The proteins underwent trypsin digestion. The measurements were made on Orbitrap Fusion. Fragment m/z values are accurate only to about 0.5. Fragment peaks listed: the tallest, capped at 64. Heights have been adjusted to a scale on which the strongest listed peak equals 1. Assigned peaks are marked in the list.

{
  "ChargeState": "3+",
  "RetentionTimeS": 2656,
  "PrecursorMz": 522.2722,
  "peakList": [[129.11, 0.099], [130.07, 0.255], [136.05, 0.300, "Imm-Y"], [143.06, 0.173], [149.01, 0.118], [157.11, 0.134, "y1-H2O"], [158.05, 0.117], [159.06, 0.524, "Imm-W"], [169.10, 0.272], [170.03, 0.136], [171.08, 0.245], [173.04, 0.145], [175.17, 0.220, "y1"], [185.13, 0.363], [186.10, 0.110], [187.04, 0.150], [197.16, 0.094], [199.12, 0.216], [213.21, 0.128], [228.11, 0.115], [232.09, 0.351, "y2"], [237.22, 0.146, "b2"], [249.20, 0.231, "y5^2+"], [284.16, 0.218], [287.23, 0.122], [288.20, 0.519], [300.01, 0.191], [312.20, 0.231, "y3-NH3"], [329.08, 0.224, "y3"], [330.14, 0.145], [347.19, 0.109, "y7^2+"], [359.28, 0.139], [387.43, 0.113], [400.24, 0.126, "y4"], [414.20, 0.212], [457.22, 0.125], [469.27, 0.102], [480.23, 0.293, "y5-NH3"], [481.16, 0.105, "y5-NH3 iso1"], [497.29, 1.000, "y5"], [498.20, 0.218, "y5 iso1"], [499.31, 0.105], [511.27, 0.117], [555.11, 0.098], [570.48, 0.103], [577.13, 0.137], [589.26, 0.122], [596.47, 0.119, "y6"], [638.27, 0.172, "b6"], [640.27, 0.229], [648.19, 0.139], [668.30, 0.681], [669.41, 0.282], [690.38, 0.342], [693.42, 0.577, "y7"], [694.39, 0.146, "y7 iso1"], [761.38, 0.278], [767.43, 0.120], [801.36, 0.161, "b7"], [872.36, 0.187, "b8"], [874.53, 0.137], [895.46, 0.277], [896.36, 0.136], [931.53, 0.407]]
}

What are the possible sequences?
VHSAGWYAPVPAPGR (0.99)

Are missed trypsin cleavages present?
Count: 0.